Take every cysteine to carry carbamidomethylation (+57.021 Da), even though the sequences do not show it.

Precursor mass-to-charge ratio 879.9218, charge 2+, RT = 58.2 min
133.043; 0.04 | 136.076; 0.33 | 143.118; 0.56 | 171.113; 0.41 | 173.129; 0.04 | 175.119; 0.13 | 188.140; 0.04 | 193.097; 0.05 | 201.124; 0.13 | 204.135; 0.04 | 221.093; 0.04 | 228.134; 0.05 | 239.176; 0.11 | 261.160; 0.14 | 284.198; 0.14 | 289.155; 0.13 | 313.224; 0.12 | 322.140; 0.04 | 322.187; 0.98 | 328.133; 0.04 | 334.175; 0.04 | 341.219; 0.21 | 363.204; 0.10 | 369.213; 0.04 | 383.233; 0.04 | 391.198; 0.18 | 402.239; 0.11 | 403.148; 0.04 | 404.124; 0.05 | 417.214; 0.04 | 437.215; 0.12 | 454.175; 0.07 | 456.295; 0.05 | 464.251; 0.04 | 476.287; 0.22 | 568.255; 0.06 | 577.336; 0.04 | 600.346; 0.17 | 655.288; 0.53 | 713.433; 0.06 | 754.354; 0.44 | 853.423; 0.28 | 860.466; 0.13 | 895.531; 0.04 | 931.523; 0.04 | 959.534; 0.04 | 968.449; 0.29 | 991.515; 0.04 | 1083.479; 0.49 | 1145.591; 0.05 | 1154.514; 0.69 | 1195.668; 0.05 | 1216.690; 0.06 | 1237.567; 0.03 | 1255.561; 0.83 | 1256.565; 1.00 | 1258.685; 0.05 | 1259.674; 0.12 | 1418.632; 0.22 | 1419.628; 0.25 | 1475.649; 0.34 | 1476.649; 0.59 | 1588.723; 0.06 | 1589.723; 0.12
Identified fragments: [(175.119, "y1 +R"), (322.187, "y2 +F"), (437.215, "y3 +D"), (568.255, "y4 +M"), (655.288, "y5 +S"), (754.354, "y6 +V"), (853.423, "y7 +V"), (968.449, "y8 +D"), (1083.479, "y9 +D"), (1154.514, "y10 +A"), (1255.561, "y11 +T"), (1418.632, "y12 +Y"), (1475.649, "y13 +G"), (1588.723, "y14 +L"), (171.113, "b2 +GI"), (284.198, "b3 +L"), (341.219, "b4 +G"), (143.118, "a2"), (313.224, "a4"), (193.097, "int(GY-CO)"), (221.093, "int(GY)"), (322.140, "int(GYT)"), (334.175, "int(LGY)"), (403.148, "int(TADD)"), (417.214, "int(VVSM)"), (136.076, "imm Y"), (1256.565, "y11 M+1"), (1419.628, "y12 M+1"), (1476.649, "y13 M+1"), (1589.723, "y14 M+1")]
What it could be: {"GILGYTADDVVSMDFR": "99%"}
Formula: C77H119N19O26S
Monoisotopic mass: 1757.8294 Da
Precursor error: -0.2 ppm
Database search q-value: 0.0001
Taxon: Synechocystis sp.
Order not fixed by the main ion series: G1-I2

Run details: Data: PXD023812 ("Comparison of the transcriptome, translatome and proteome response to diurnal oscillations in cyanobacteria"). Organism of origin: Synechocystis sp. PCC 6803 substr. GT-I. The study asks why oscillating transcription under day-night cycles does not translate into oscillating protein levels in cyanobacteria. Synechocystis sp. PCC 6803 was grown in a turbidostat photobioreactor under an artificial sinusoidal day-night light regime and sampled at five diurnal time points in duplicate. The runs are the shotgun proteomics layer of a transcriptome, translatome and proteome comparison. Sample conditions: strain: PCC 6803 substrain GT-I; material: cells; medium: BG-11; setting: turbidostat photobioreactor, artificial day-night light regime, 7% CO2. Digestion: trypsin. Instrument: Q Exactive HF (fragmentation by HCD).